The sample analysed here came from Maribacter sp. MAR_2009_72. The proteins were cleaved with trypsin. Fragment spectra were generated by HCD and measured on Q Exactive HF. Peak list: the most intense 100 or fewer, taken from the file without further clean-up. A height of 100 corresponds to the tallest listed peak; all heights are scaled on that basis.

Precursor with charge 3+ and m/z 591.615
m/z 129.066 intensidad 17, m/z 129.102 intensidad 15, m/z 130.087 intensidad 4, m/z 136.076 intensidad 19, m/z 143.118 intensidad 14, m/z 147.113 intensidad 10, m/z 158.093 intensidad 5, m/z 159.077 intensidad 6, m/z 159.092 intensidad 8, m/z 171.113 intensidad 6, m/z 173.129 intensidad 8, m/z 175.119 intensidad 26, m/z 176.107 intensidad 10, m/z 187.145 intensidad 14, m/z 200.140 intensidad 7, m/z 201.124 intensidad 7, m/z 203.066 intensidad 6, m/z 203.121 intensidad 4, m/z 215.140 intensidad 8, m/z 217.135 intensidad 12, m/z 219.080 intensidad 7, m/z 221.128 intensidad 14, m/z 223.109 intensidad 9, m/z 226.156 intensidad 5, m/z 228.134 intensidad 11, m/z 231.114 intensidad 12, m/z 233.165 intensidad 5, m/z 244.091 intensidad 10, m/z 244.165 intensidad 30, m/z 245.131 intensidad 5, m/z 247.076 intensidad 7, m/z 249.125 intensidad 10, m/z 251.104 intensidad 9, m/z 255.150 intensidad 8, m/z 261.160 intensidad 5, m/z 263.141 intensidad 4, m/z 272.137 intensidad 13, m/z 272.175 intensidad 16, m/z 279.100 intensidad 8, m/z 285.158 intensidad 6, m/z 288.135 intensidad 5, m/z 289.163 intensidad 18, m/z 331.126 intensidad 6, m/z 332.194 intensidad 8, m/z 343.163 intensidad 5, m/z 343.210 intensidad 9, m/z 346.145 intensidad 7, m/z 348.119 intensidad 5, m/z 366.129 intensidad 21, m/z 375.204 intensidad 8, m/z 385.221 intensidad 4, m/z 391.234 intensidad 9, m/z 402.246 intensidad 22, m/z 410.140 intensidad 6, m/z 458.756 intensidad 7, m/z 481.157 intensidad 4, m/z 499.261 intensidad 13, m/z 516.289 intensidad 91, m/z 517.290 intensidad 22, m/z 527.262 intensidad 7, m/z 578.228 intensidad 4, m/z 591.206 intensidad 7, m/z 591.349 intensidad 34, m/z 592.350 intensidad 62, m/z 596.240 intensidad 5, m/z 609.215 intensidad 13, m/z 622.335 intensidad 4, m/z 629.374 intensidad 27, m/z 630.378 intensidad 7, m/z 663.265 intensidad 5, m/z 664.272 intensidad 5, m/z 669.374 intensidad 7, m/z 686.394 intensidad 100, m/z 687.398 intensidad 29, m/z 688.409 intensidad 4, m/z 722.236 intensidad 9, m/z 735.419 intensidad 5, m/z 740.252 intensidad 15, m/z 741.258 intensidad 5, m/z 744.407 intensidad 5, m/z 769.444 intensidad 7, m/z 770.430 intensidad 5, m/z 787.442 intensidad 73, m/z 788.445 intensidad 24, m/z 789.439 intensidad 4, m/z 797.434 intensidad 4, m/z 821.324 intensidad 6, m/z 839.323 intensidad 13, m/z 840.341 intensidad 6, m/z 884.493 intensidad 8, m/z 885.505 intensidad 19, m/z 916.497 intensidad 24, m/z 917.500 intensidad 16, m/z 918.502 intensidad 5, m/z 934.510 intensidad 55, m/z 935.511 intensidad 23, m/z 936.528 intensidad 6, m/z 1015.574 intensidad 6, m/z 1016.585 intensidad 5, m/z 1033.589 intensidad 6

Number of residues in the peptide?
Peptide length = 16 residues.

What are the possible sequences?
AGDSYDMVFTGININR
Estimated confidence: very high, 99%

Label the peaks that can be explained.
- 129.066: b2
- 136.076: imm(Y)
- 143.118: int. GI-CO
- 158.093: y1-NH3
- 159.077: int. TG
- 171.113: int. GI
- 175.119: y1
- 200.140: int. IN-CO
- 203.066: int. DS
- 203.121: int. MV-CO
- 219.080: int. DM-CO
- 221.128: int. FT-CO
- 223.109: int. SY-CO
- 228.134: int. IN
- 231.114: int. MV
- 244.091: b3
- 247.076: int. DM
- 249.125: int. FT
- 251.104: int. SY
- 272.137: y2-NH3
- 279.100: int. YD
- 285.158: int. GIN
- 289.163: y2
- 331.126: b4
- 346.145: int. DMV
- 348.119: int. DSY-H2O
- 366.129: int. DSY
- 385.221: y3-NH3
- 402.246: y3
- 410.140: int. YDM
- 458.756: y8-H2O^2
- 481.157: int. DSYD
- 499.261: y4-NH3
- 516.289: y4
- 517.290: y4 M+1
- 609.215: b6
- 629.374: y5
- 630.378: y5 M+1
- 669.374: y6-NH3
- 686.394: y6
- 687.398: y6 M+1
- 740.252: b7
- 741.258: b7 M+1
- 787.442: y7
- 788.445: y7 M+1
- 839.323: b8
- 916.497: y8-H2O
- 917.500: y8-H2O M+1
- 918.502: y8-H2O M+2
- 934.510: y8
- 935.511: y8 M+1
- 1015.574: y9-H2O
- 1016.585: y9-H2O M+1